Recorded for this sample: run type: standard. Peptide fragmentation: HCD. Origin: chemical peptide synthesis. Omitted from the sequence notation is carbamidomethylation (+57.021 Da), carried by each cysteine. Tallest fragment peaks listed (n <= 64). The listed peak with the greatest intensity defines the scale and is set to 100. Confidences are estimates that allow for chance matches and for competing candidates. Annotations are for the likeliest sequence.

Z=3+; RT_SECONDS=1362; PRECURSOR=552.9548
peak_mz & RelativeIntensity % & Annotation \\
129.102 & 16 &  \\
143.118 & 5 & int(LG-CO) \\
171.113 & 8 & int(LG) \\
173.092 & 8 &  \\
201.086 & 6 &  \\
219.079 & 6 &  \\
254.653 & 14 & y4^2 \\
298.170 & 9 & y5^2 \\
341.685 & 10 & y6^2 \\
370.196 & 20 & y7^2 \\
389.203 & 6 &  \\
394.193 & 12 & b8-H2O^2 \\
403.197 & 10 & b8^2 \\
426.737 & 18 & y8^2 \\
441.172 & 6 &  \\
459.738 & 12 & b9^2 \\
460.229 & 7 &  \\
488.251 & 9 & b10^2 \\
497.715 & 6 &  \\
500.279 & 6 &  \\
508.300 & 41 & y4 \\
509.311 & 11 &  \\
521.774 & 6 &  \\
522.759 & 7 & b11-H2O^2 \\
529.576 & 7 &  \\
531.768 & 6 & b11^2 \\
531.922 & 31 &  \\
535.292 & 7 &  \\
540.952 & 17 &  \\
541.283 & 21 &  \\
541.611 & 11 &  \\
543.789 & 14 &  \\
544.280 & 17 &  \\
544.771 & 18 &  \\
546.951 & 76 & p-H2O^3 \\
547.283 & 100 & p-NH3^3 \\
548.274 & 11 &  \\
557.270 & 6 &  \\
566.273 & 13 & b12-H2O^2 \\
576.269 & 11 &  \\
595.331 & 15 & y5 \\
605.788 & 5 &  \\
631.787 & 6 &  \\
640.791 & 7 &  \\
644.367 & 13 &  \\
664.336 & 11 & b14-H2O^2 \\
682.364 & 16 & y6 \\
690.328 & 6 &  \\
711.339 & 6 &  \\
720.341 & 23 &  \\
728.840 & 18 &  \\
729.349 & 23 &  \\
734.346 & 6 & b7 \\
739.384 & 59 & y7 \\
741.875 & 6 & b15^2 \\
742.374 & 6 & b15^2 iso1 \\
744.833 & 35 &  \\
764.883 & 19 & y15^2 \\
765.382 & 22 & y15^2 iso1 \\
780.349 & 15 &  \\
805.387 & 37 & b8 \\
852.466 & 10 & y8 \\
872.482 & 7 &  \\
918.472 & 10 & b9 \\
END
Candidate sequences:
- KASLSCSALGSSPVHR - 99%
Theoretical neutral mass: 1655.8413 Da; Precursor error: +0.7 ppm; Intensity explained: 58%; Neutral mass: 1655.843 Da; Residues whose order the peaks leave open: A2-S7, P13-H15